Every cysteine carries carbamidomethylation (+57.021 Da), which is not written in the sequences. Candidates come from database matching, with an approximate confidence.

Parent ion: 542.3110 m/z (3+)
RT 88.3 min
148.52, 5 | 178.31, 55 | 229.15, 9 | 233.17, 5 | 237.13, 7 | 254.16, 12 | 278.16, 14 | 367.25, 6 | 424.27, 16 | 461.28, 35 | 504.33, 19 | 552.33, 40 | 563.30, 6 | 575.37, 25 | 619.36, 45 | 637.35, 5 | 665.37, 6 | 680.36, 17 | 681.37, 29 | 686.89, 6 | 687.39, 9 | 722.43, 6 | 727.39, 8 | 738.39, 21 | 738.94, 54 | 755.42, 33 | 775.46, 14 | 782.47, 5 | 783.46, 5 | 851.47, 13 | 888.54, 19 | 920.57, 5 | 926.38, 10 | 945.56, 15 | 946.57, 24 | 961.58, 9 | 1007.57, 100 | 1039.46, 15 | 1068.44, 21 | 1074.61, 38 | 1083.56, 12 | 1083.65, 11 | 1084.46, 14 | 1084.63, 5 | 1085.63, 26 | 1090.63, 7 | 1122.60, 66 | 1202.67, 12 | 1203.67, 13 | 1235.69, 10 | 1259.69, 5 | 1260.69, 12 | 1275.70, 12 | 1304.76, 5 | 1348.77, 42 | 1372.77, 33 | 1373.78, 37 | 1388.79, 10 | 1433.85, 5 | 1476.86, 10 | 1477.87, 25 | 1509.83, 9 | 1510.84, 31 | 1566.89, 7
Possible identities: {"VHLGQEGIRDLIKF": "99%"}
Share of listed intensity explained: 72%
Cleavages seen: 13 of 13
Organism: Homo sapiens
Neutral mass: 1623.911 Da
Residues the ladder does not order: none
Fragment annotation: 1007.57 is c9; 1122.60 is c10; 738.94 is c13++; 619.36 is z5; 1348.77 is c12; 552.33 is c5; 1074.61 is z9; 1373.78 is z12+H; 755.42 is z13++; 1372.77 is z12; 1510.84 is z13+H; 681.37 is c6; 946.57 is z8+H; 738.39 is c7; 504.33 is z4; 888.54 is z7; 680.36 is c6-H; 424.27 is c4; 945.56 is z8; 278.16 is z2; 775.46 is z6; 851.47 is c8; 1203.67 is z10+H; 254.16 is c2; 1202.67 is z10; 1260.69 is z11+H; 1275.70 is y11; 1476.86 is c13; 1388.79 is y12; 1235.69 is c11; 961.58 is y8; 1509.83 is z13; 687.39 is z12++ iso1; 237.13 is b2; 1090.63 is y9; 367.25 is c3; 686.89 is z12++; 1259.69 is z11

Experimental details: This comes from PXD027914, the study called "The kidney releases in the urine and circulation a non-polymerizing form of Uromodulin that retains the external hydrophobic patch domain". The analysed material came from Homo sapiens. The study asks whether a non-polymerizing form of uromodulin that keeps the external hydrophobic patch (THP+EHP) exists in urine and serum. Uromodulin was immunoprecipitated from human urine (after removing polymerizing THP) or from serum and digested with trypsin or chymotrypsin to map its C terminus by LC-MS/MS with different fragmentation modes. Conditions of this sample: method: Orbitrap Fusion Lumos, chymotrypsin digest, EThcD. The peptides come from proteins digested with chymotrypsin. Peptides were fragmented with EThcD.